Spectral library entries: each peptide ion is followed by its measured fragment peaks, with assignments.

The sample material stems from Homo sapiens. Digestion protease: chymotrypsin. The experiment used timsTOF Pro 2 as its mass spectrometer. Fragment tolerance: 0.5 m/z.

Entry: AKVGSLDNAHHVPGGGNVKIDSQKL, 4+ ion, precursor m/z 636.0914
```text
mz:227.17 int:15
mz:281.23 int:26 <b3-H2O>
mz:285.22 int:10
mz:299.24 int:29 <b3>
mz:385.22 int:15
mz:453.75 int:12
mz:466.31 int:12
mz:475.31 int:24 <y4>
mz:501.79 int:11
mz:511.30 int:10
mz:516.98 int:17
mz:523.28 int:10
mz:528.31 int:18
mz:540.27 int:10
mz:551.81 int:36
mz:560.65 int:10
mz:561.65 int:12
mz:565.81 int:52 <b11++>
mz:566.31 int:16
mz:571.79 int:11
mz:572.32 int:11
mz:587.80 int:10
mz:590.33 int:18 <y5>
mz:591.34 int:16
mz:591.84 int:13
mz:599.81 int:10
mz:600.34 int:12
mz:602.35 int:10
mz:604.81 int:11
mz:608.09 int:10
mz:608.34 int:23
mz:608.67 int:11
mz:610.35 int:14
mz:611.42 int:10
mz:613.83 int:11
mz:614.01 int:10
mz:614.32 int:16
mz:614.35 int:10
mz:615.34 int:23 <b12++>
mz:616.34 int:18
mz:618.35 int:26
mz:618.86 int:14
mz:619.10 int:13
mz:619.11 int:12
mz:626.83 int:11
mz:626.84 int:14
mz:628.38 int:12
mz:629.68 int:11
mz:632.75 int:11
mz:648.37 int:10
mz:649.37 int:16
mz:656.88 int:99 <y13++>
mz:657.38 int:45
mz:657.89 int:30
mz:664.36 int:11
mz:683.39 int:23
mz:684.34 int:12
mz:689.71 int:11
mz:699.04 int:12
mz:703.41 int:40 <y6>
mz:704.42 int:15 <y6 13C>
mz:704.71 int:18
mz:706.41 int:36 <y14++>
mz:711.37 int:16
mz:730.05 int:12
mz:738.40 int:12
mz:738.73 int:10
mz:742.39 int:10
mz:742.73 int:13
mz:748.40 int:47
mz:748.73 int:100 <y22+++>
mz:749.07 int:16
mz:749.40 int:23
mz:749.89 int:15
mz:761.41 int:17
mz:767.75 int:13
mz:771.39 int:12
mz:774.95 int:11 <y15++>
mz:775.75 int:26
mz:776.08 int:22
mz:781.42 int:75
mz:781.75 int:87 <y23+++>
mz:782.09 int:83
mz:782.42 int:28
mz:806.41 int:29 <b17++>
mz:806.91 int:15
mz:838.44 int:12
mz:842.44 int:16
mz:843.46 int:11
mz:855.94 int:23 <b18++>
mz:856.44 int:11 <b9>
mz:879.48 int:12
mz:884.95 int:11
mz:904.95 int:11
mz:931.42 int:12
mz:934.48 int:13
mz:964.02 int:10
mz:992.98 int:12
mz:993.51 int:10 <b10 or y19++>
mz:1034.01 int:13
```
Estimated probability: 99%

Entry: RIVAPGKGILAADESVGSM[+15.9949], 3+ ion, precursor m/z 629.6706
```text
mz:247.14 int:8
mz:253.12 int:10 <y2>
mz:292.13 int:25 <y3-H2O>
mz:310.14 int:59 <y3>
mz:369.29 int:18 <b3>
mz:370.29 int:14
mz:409.20 int:21 <y4>
mz:440.33 int:58 <b4>
mz:441.33 int:9 <b4 13C>
mz:493.98 int:9
mz:496.23 int:8 <y5>
mz:503.36 int:15 <b10++>
mz:538.87 int:9 <b11++>
mz:574.39 int:13 <b12++>
mz:585.57 int:11
mz:585.82 int:9
mz:594.39 int:7 <b6>
mz:596.83 int:26
mz:597.08 int:11
mz:597.58 int:10
mz:602.35 int:29
mz:602.69 int:17
mz:608.36 int:11
mz:608.70 int:11
mz:611.42 int:8
mz:613.85 int:10
mz:617.69 int:13
mz:618.02 int:11
mz:618.35 int:10
mz:621.10 int:11
mz:623.69 int:73
mz:624.02 int:100 <precursor-H2O+++>
mz:624.35 int:42
mz:624.69 int:10
mz:625.09 int:16
mz:625.35 int:57 <y6>
mz:625.60 int:33
mz:625.84 int:26
mz:626.10 int:18
mz:626.34 int:7
mz:631.90 int:15 <b13++>
mz:632.41 int:16
mz:657.69 int:10
mz:680.71 int:7
mz:681.05 int:8
mz:681.38 int:7
mz:688.41 int:10
mz:696.42 int:18 <b14++>
mz:696.92 int:27
mz:704.92 int:7
mz:717.92 int:7
mz:721.92 int:9
mz:723.72 int:26
mz:724.05 int:18
mz:724.39 int:14 <y15++>
mz:730.93 int:34
mz:731.42 int:30
mz:731.93 int:22
mz:739.93 int:54 <b15++>
mz:740.29 int:10
mz:740.43 int:58 <y7>
mz:741.44 int:8 <y7 13C>
mz:761.73 int:24
mz:762.07 int:38
mz:762.40 int:39
mz:762.73 int:17
mz:775.47 int:19
mz:775.97 int:9
mz:780.46 int:59
mz:780.96 int:47
mz:781.41 int:13
mz:781.46 int:16
mz:781.96 int:8
mz:783.96 int:15
mz:784.46 int:9
mz:789.47 int:72 <b16++>
mz:789.96 int:96
mz:790.08 int:12
mz:790.47 int:35
mz:795.41 int:37
mz:795.75 int:28
mz:796.09 int:19
mz:796.41 int:16
mz:808.97 int:17
mz:809.46 int:8
mz:811.32 int:8 <y8>
mz:817.97 int:52 <b17++>
mz:818.47 int:50
mz:818.97 int:11
mz:819.47 int:34
mz:819.97 int:35
mz:820.47 int:24
mz:847.99 int:9
mz:852.48 int:23
mz:852.98 int:9
mz:853.98 int:12
mz:861.49 int:54 <b18++>
mz:861.99 int:55
mz:862.49 int:32
mz:1138.59 int:9
```
Estimated probability: 99%

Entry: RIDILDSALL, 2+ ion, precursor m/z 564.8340
```text
mz:203.10 int:2
mz:234.17 int:2
mz:245.21 int:3 <y2>
mz:249.16 int:2
mz:268.15 int:3
mz:279.17 int:3
mz:306.23 int:9 <b5++>
mz:313.26 int:6
mz:326.21 int:3
mz:363.74 int:4
mz:385.25 int:4
mz:389.26 int:5
mz:396.28 int:2
mz:398.24 int:3
mz:398.75 int:2
mz:407.25 int:2
mz:407.76 int:6
mz:411.26 int:2
mz:419.25 int:5
mz:423.29 int:3
mz:433.76 int:11 <b8-H2O++>
mz:434.26 int:5
mz:438.22 int:3
mz:476.18 int:2
mz:489.70 int:4
mz:498.33 int:24 <b4>
mz:499.33 int:1 <b4 13C>
mz:500.34 int:1
mz:501.07 int:1
mz:501.86 int:1
mz:514.28 int:3
mz:539.80 int:3
mz:540.24 int:6
mz:547.85 int:3
mz:556.35 int:3
mz:559.18 int:7
mz:569.51 int:6
mz:575.57 int:5
mz:594.39 int:1
mz:597.82 int:4
mz:600.33 int:3
mz:604.30 int:3
mz:611.41 int:34 <b5>
mz:612.41 int:13 <b5 13C>
mz:627.40 int:1
mz:637.43 int:2
mz:640.34 int:5
mz:651.38 int:2
mz:685.41 int:3
mz:717.43 int:3
mz:726.43 int:32 <b6>
mz:726.46 int:2
mz:727.43 int:7
mz:761.39 int:2
mz:769.47 int:2
mz:774.42 int:3
mz:783.44 int:3
mz:785.46 int:3 <a7>
mz:795.45 int:28 <b7-H2O>
mz:796.45 int:10
mz:796.48 int:1
mz:797.44 int:2
mz:798.06 int:2
mz:799.47 int:1
mz:813.45 int:37 <b7>
mz:814.46 int:14 <b7 13C>
mz:827.49 int:3
mz:853.53 int:3
mz:854.49 int:3
mz:856.50 int:11 <a8>
mz:857.49 int:11
mz:857.52 int:3
mz:866.47 int:1 <b8-H2O>
mz:867.47 int:6 <b8-NH3>
mz:883.50 int:2
mz:884.49 int:100 <b8>
mz:884.52 int:2
mz:885.49 int:29
mz:885.53 int:1
mz:886.48 int:5
mz:886.50 int:18
mz:899.50 int:2
mz:969.58 int:2
mz:970.56 int:3
mz:970.58 int:3
mz:997.56 int:28 <b9>
mz:997.59 int:5
mz:998.56 int:6
mz:998.57 int:5
mz:999.56 int:5
mz:1002.09 int:1
mz:1139.62 int:1
mz:1242.54 int:1
```
Estimated probability: 99%

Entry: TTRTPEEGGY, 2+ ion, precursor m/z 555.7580
```text
mz:235.15 int:6
mz:239.14 int:11 <y2>
mz:294.21 int:5
mz:296.15 int:10 <y3>
mz:336.72 int:6
mz:359.24 int:8 <b3>
mz:391.22 int:5
mz:394.23 int:10
mz:398.20 int:6
mz:399.71 int:5
mz:407.18 int:5 <y4-H2O>
mz:412.26 int:5
mz:413.20 int:6
mz:416.25 int:5
mz:417.26 int:8
mz:425.19 int:14 <y4>
mz:427.73 int:13
mz:443.24 int:16 <b4-NH3>
mz:443.32 int:5
mz:448.25 int:5
mz:448.30 int:8
mz:448.76 int:7
mz:450.59 int:8
mz:456.24 int:14
mz:456.27 int:6
mz:456.75 int:7
mz:460.28 int:23 <b4>
mz:461.28 int:8 <b4 13C>
mz:463.27 int:6
mz:465.25 int:14 <b9++>
mz:465.74 int:8
mz:466.26 int:9
mz:466.73 int:5
mz:466.74 int:7
mz:472.28 int:6
mz:472.78 int:5
mz:477.77 int:5
mz:482.78 int:5
mz:490.32 int:6
mz:492.77 int:6
mz:496.25 int:5
mz:498.83 int:15
mz:523.78 int:8
mz:532.78 int:9
mz:536.30 int:6 <y5-H2O>
mz:541.62 int:8
mz:542.12 int:9
mz:546.09 int:5
mz:546.67 int:5
mz:546.77 int:8
mz:547.27 int:20
mz:547.33 int:11
mz:547.81 int:9
mz:547.83 int:10
mz:548.32 int:6
mz:553.04 int:5
mz:564.32 int:7
mz:567.32 int:8
mz:580.29 int:7
mz:589.27 int:6
mz:594.02 int:7
mz:596.29 int:8
mz:605.83 int:6
mz:632.11 int:6
mz:637.34 int:6
mz:650.11 int:5
mz:658.37 int:20 <a6>
mz:674.08 int:6
mz:686.36 int:62 <b6>
mz:687.37 int:28 <b6 13C>
mz:688.37 int:17
mz:708.03 int:5
mz:715.37 int:7
mz:731.42 int:6
mz:743.38 int:11
mz:753.31 int:5
mz:787.40 int:17 <a7>
mz:814.52 int:6
mz:815.40 int:100 <b7>
mz:816.41 int:35 <b7 13C>
mz:817.40 int:8
mz:844.42 int:5
mz:854.40 int:8 <b8-H2O>
mz:855.41 int:6
mz:872.41 int:72 <b8>
mz:873.40 int:7 <b8 13C>
mz:873.43 int:13
mz:873.45 int:7
mz:901.43 int:21 <a9>
mz:908.40 int:12 <y8>
mz:909.42 int:11
mz:911.41 int:19 <b9-H2O>
mz:929.43 int:100 <b9>
mz:930.43 int:29 <b9 13C>
mz:931.42 int:7
mz:944.47 int:7
mz:947.45 int:5
mz:984.98 int:5
mz:1009.45 int:6 <y9>
mz:1027.52 int:5
```
Estimated probability: 99%

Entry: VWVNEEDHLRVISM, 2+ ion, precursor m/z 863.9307
```text
mz:230.14 int:18
mz:230.15 int:30
mz:237.12 int:11 <y2>
mz:286.19 int:19 <b2>
mz:369.31 int:20
mz:370.16 int:19
mz:383.26 int:19
mz:383.29 int:21
mz:385.25 int:34 <b3>
mz:386.27 int:11 <b3 13C>
mz:449.26 int:21 <y4>
mz:471.33 int:13 <a4>
mz:474.33 int:18
mz:481.29 int:14 <b4-H2O>
mz:513.27 int:32
mz:514.28 int:12
mz:545.26 int:18
mz:584.79 int:16
mz:587.25 int:13
mz:600.35 int:15 <a5>
mz:605.37 int:33 <y5>
mz:626.39 int:22
mz:628.33 int:13 <b5>
mz:639.83 int:57 <b10++>
mz:640.33 int:16
mz:656.82 int:12
mz:666.31 int:14
mz:673.25 int:14
mz:677.37 int:17
mz:680.34 int:19
mz:689.36 int:16
mz:689.37 int:14
mz:691.32 int:14
mz:691.44 int:12
mz:697.37 int:12
mz:701.86 int:12
mz:703.87 int:16
mz:705.30 int:11
mz:718.44 int:12 <y6>
mz:721.37 int:31 <y12++>
mz:721.87 int:57
mz:724.36 int:15
mz:732.40 int:19
mz:736.88 int:21
mz:737.88 int:15
mz:740.35 int:16 <b6-NH3>
mz:741.43 int:14
mz:745.90 int:64 <b12++>
mz:745.93 int:26
mz:746.40 int:100
mz:746.90 int:23
mz:763.39 int:29
mz:770.85 int:16
mz:778.04 int:17
mz:790.43 int:23
mz:790.90 int:17
mz:798.43 int:18
mz:799.48 int:17
mz:799.93 int:17
mz:805.90 int:24
mz:806.40 int:21
mz:809.66 int:27
mz:814.39 int:28
mz:814.41 int:70 <y13++>
mz:814.90 int:24
mz:815.39 int:12
mz:815.41 int:16
mz:820.40 int:44
mz:833.43 int:14
mz:837.40 int:16
mz:840.40 int:14
mz:841.41 int:11
mz:841.99 int:15
mz:845.41 int:20
mz:848.50 int:16
mz:854.88 int:13
mz:854.94 int:16 <precursor-H2O++>
mz:855.39 int:14
mz:855.44 int:92
mz:855.93 int:16
mz:855.94 int:26
mz:855.95 int:18
mz:856.87 int:15
mz:857.50 int:16
mz:865.95 int:13
mz:865.97 int:14
mz:872.40 int:17 <b7>
mz:885.43 int:11
mz:898.44 int:12
mz:971.51 int:12
mz:1013.47 int:16
mz:1014.47 int:12
mz:1043.51 int:14
mz:1093.53 int:12
mz:1101.55 int:15
mz:1124.51 int:11
mz:1210.54 int:15
mz:1214.49 int:19
mz:1278.59 int:24 <b10>
mz:1499.61 int:35
```
Estimated probability: 99%

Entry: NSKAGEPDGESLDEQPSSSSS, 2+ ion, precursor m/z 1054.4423
```text
mz:375.16 int:6
mz:458.26 int:5 <b5>
mz:510.21 int:9
mz:551.25 int:100 <y6>
mz:552.26 int:8 <y6 13C>
mz:559.30 int:5 <a6>
mz:587.30 int:34 <b6>
mz:588.31 int:7 <b6 13C>
mz:667.35 int:5 <b7-NH3>
mz:679.30 int:21 <y7>
mz:680.30 int:9 <y7 13C>
mz:712.33 int:7
mz:736.23 int:7
mz:751.33 int:6
mz:758.29 int:6
mz:763.30 int:6
mz:764.25 int:5
mz:776.33 int:6
mz:777.10 int:10
mz:779.86 int:10
mz:787.31 int:6
mz:799.36 int:15 <b8>
mz:808.34 int:12 <y8>
mz:828.37 int:5 <a9>
mz:854.77 int:5
mz:858.30 int:8
mz:858.88 int:9
mz:871.39 int:12 <b17++>
mz:874.37 int:5
mz:875.29 int:9
mz:892.28 int:6
mz:896.28 int:5
mz:900.31 int:5
mz:901.41 int:7
mz:905.89 int:11
mz:906.88 int:8
mz:908.25 int:7
mz:909.49 int:7
mz:912.77 int:6
mz:915.39 int:15
mz:916.66 int:5
mz:917.43 int:6
mz:922.43 int:6
mz:923.36 int:7 <y9>
mz:923.75 int:6
mz:924.36 int:9
mz:931.36 int:7
mz:935.46 int:7
mz:949.91 int:6
mz:958.42 int:5
mz:958.92 int:5
mz:963.25 int:6
mz:963.87 int:5
mz:967.41 int:6 <b10-H2O>
mz:968.41 int:7 <b10-NH3>
mz:970.21 int:6
mz:974.71 int:5
mz:976.28 int:7
mz:978.75 int:5
mz:982.90 int:6
mz:984.31 int:5
mz:984.42 int:5
mz:989.34 int:5
mz:1001.92 int:6
mz:1002.41 int:11
mz:1003.86 int:5
mz:1004.27 int:5
mz:1004.30 int:5
mz:1004.33 int:8
mz:1004.64 int:7
mz:1004.83 int:5
mz:1005.37 int:5
mz:1007.22 int:6
mz:1009.75 int:5
mz:1016.56 int:7
mz:1023.84 int:8
mz:1026.12 int:8
mz:1030.84 int:6
mz:1035.78 int:6
mz:1036.56 int:8 <y10>
mz:1036.93 int:13
mz:1037.45 int:8
mz:1045.43 int:17 <precursor-H2O++>
mz:1045.94 int:27
mz:1046.44 int:12
mz:1046.95 int:7
mz:1056.46 int:11
mz:1056.87 int:8
mz:1057.02 int:5
mz:1098.44 int:6
mz:1123.45 int:5 <y11>
mz:1126.45 int:6
mz:1165.86 int:7
mz:1173.05 int:5
mz:1188.30 int:5
mz:1188.56 int:6
mz:1429.56 int:5 <b14>
mz:1433.57 int:6
mz:1557.61 int:5 <b15>
mz:1558.63 int:6 <b15 13C>
```
Estimated probability: 99%